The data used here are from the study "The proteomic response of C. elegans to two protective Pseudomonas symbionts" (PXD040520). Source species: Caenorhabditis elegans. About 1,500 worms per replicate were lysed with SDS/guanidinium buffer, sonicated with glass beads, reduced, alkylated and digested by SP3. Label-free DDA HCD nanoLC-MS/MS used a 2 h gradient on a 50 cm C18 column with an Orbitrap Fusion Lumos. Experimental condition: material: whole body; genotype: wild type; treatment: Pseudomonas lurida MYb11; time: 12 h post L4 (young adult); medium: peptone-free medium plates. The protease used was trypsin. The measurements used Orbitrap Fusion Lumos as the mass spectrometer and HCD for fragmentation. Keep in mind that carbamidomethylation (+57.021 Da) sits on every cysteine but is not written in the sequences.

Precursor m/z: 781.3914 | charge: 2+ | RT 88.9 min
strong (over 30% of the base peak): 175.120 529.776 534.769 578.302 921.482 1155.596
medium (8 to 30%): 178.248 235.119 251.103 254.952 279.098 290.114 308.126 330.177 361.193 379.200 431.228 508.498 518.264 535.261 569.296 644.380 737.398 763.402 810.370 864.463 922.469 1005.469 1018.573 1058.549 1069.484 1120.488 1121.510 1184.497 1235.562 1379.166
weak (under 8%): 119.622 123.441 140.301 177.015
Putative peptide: YGSVPHGGYGLGLER
Estimated probability: 99%
Mods: none; Formula: C70H104N20O21; Precursor error: -0.2 ppm; Protein match: Asparagine--tRNA ligase, cytoplasmic (nars-1, Q19722); Precursor neutral mass: 1560.768 Da; Stretches of unproven order: Y1-S3, G8-Y9, G10-E14
Peak assignments:
175.120 y(1)
235.119 internal PH
290.114 b(3)-H2O
308.126 b(3)
529.776 y(10)^2
569.296 y(11)-H2O^2
578.302 y(11)^2
644.380 y(6)
864.463 y(8)
921.482 y(9)
1058.549 y(10)
1155.596 y(11)